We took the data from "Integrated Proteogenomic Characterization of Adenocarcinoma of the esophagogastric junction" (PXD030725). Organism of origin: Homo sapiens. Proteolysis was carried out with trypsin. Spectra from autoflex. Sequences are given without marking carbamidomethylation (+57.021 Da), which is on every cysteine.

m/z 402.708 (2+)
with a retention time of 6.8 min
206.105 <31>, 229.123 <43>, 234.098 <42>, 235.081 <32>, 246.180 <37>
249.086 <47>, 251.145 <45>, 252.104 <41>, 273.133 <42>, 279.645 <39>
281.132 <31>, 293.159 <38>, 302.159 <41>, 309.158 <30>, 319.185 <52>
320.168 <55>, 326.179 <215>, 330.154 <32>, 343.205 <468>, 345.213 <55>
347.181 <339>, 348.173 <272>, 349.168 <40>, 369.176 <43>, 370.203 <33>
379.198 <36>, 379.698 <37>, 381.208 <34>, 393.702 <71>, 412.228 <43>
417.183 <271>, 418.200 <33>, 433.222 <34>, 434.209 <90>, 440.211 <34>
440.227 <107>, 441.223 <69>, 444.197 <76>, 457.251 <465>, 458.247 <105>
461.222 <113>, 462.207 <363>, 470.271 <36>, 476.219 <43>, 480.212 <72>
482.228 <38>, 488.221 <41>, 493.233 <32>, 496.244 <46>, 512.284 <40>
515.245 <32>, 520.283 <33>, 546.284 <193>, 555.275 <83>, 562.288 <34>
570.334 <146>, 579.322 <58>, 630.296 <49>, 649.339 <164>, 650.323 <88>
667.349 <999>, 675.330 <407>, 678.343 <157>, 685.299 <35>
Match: HN[-17.0265]LNPAR - moderate, 75%
Peak labels: {"y6": 667.349, "y3": 343.205, "y4": 457.251, "b4": 462.207, "y3-NH3": 326.179, "y5": 570.334, "y4-NH3": 440.227, "a4": 434.209, "y6-NH3": 650.323, "b4-H2O": 444.197, "precursor-H2O++": 393.702, "a3": 320.168, "b6": 630.296, "b2": 235.081, "b3-H2O": 330.154}